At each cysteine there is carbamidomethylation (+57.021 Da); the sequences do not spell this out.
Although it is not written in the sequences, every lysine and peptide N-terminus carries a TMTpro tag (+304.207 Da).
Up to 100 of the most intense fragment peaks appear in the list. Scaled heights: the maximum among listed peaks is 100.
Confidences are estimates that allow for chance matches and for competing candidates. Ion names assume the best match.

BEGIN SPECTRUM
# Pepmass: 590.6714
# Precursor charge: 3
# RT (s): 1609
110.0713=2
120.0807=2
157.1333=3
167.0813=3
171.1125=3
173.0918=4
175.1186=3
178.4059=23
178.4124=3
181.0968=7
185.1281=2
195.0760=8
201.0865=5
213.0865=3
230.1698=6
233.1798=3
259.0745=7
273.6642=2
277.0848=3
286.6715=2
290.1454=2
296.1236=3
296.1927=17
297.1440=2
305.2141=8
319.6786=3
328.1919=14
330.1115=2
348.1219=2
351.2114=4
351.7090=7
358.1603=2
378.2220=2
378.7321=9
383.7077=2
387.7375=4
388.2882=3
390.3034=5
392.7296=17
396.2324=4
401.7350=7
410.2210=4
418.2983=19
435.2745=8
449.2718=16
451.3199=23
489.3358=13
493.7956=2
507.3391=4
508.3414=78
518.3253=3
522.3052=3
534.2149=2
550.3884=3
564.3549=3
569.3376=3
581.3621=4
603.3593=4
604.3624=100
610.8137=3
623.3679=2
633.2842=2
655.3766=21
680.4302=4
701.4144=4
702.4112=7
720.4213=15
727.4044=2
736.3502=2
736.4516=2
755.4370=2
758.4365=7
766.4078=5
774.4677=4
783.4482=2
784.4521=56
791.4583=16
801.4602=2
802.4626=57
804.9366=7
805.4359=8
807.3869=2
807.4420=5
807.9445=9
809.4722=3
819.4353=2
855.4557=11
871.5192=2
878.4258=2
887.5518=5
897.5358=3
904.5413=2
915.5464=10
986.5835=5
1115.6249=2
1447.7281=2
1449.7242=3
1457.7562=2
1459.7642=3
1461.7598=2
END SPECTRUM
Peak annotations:
b3: 604.36
y2: 508.34
b5: 802.46
b5-H2O: 784.45
y1: 451.32
y3: 655.38
b1: 418.30
y3-CH4SO^2: 296.19
y5-CH4SO: 791.46
y4-CH4SO: 720.42
y3^2: 328.19
b2: 489.34
y5: 855.46
b6: 915.55
intact tag: 305.21
internal-EM(+15.99)-H2O: 259.07
b7: 986.58
a6: 887.55
y4-H2O: 766.41
internal-AE: 201.09
a1: 390.30
b4: 701.41
a5: 774.47
internal-AE-CO: 173.09
internal-EM(+15.99): 277.08
b6-H2O: 897.54
internal-DP: 213.09
precursor-CH4SO^3: 569.34
internal-LA-CO: 157.13
y3-NH3^2: 319.68
internal-AEM(+15.99)-H2O: 330.11
y6-CH4SO: 904.54
b8: 1115.62
internal-LA: 185.13
y4-H2O^2: 383.71
internal-AEM(+15.99): 348.12
Best hit: IADPTLAEM(+15.99)GK
Match confidence: almost certain
Elemental formula: C65[13C]14H134N14[15N]4O24S
Monoisotopic mass: 1768.9890 Da
Share of listed intensity explained: 66%
Measured neutral mass: 1768.992 Da

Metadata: organism=Homo sapiens. The study tests whether degrading MDM2 (KTX-049, KT-253) activates p53 more potently than inhibiting it (DS-3032) in Merkel cell carcinoma. In this dataset, virus-positive MCC cell lines MKL-1 and WaGa were treated in triplicate with DMSO, KTX-049 or DS-3032 for 1 or 24 h. Their proteomes were profiled by TMT multiplexing, with each run being one fraction of a cell-line plex. The sample was digested using trypsin. Acquired on Orbitrap Fusion Lumos with HCD.